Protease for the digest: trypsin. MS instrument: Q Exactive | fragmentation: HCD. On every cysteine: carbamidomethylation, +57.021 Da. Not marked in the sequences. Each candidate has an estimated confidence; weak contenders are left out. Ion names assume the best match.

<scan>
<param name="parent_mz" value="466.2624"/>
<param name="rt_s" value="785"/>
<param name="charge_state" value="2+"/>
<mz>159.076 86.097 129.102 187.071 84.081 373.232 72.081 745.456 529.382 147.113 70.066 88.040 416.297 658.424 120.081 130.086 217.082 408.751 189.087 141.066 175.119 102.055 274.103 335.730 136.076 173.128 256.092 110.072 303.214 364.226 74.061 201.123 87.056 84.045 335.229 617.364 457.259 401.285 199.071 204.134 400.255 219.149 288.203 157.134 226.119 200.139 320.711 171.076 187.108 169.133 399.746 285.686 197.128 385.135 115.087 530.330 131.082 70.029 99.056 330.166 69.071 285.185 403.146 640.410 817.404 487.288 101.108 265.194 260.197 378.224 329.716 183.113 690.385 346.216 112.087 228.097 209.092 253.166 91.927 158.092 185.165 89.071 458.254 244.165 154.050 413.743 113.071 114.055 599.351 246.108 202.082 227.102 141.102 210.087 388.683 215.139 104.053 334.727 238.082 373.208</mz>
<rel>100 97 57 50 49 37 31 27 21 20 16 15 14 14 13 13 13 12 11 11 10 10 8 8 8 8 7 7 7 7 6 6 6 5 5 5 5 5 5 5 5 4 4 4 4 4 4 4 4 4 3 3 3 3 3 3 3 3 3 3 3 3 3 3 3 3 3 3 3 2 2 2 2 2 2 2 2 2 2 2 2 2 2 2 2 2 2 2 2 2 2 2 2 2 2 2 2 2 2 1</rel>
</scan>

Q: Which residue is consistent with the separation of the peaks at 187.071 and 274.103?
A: Peak-to-peak difference 87.032; matches serine (S), residue mass 87.032.

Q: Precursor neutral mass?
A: Neutral mass: 930.510 Da; formula: (m/z − 1.00728) × 2.

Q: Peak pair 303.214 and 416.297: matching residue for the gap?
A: The spacing comes out at 113.083. That corresponds to leucine or isoleucine (L/I), residue mass 113.084.

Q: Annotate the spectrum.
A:
y1 +K	147.113
y2 +R	303.214
y3 +L	416.297
y4 +L	529.382
y4++	265.194
y5 +E	658.424
y5++	329.716
y6 +S	745.456
y6++	373.232
y7++ +A	408.751
b2 +DA	187.071
b3 +S	274.103
b4 +E	403.146
y1-H2O	129.102
y1-NH3	130.086
y5-H2O	640.410
y5-H2O++	320.711
y6-H2O++	364.226
y7-H2O++	399.746
b3-H2O	256.092
b4-H2O	385.135
a1	88.040
a2	159.076
a3	246.108
precursor-H2O++	457.259
internal-SE-CO	189.087
internal-SE-H2O	199.071
internal-SE	217.082
internal-SEL	330.166
immonium E-H2O	84.045
immonium K-NH3	84.081
immonium L/I	86.097
immonium K	101.108
immonium E	102.055
immonium R-NH3	112.087

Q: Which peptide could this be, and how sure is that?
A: DASELLRK (prob. 90%)